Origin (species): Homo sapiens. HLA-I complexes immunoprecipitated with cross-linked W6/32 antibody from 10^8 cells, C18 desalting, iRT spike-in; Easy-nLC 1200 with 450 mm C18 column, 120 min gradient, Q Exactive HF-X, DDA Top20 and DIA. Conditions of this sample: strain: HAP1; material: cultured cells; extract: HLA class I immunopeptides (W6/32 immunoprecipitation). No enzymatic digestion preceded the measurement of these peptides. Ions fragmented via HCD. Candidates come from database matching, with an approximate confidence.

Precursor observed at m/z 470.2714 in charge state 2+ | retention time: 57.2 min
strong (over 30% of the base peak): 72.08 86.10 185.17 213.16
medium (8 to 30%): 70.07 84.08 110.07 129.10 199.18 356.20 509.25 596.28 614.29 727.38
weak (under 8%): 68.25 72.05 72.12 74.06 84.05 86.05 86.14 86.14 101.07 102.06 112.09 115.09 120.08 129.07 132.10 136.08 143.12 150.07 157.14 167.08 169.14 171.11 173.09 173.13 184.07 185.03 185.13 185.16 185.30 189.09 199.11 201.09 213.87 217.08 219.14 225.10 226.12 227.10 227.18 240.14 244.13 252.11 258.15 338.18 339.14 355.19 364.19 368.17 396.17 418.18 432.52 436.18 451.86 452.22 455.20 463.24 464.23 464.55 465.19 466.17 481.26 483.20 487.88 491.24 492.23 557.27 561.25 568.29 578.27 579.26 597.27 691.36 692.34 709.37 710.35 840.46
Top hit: VLIGSNHSL - 99%
Modified residues: none
Intensity explained: 75%
Backbone bonds with an ion: 7 of 8
Protein: Protein transport protein Sec16A (SEC16A, O15027)
Protein's organism: Homo sapiens
Peak labels: 72.08 [Imm-V], 86.10 [Imm-L/I], 110.07 [Imm-H], 132.10 [y1], 143.12 [int. IG-CO], 171.11 [int. IG], 185.17 [a2], 199.18 [int. LI-CO], 213.16 [b2], 219.14 [y2], 225.10 [int. HS], 227.18 [int. LI], 240.14 [int. IGS-H2O], 252.11 [int. NH], 258.15 [int. IGS], 338.18 [y3-H2O], 339.14 [int. SNH], 355.19 [y7-H2O 2+], 356.20 [y3], 364.19 [y7 2+], 396.17 [int. GSNH], 452.22 [y4-H2O], 557.27 [y5], 596.28 [y6-H2O], 597.27 [y6-NH3], 614.29 [y6], 709.37 [y7-H2O], 710.35 [y7-NH3], 727.38 [y7], 840.46 [y8]